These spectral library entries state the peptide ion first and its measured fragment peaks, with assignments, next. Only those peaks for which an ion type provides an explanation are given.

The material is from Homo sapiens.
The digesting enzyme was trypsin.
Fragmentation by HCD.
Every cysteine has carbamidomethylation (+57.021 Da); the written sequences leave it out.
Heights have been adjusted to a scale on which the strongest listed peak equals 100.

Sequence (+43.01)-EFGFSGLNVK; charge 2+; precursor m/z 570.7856
120.080 [100] "Imm-F",
129.102 [12] "y1-H2O+",
130.086 [7] "y1-NH3+",
145.060 [44] "a1+",
147.112 [18] "y1+",
173.055 [95] "b1+",
177.101 [12] "FG-CO internal",
186.123 [5] "NV-CO internal",
205.096 [13] "FG internal",
214.118 [4] "NV internal",
235.106 [4] "FS internal",
246.180 [9] "y2+",
258.143 [4] "SGL internal",
285.154 [9] "GLN internal",
292.128 [9] "a2+",
302.112 [4] "b2-H2O+",
320.123 [34] "b2+",
360.224 [18] "y3+",
372.187 [11] "SGLN internal",
377.144 [24] "b3+",
473.304 [5] "y4+",
530.328 [29] "y5+",
617.359 [73] "y6+",
764.426 [32] "y7+",
821.446 [68] "y8+",
968.515 [38] "y9+"
Chance of being right: 99%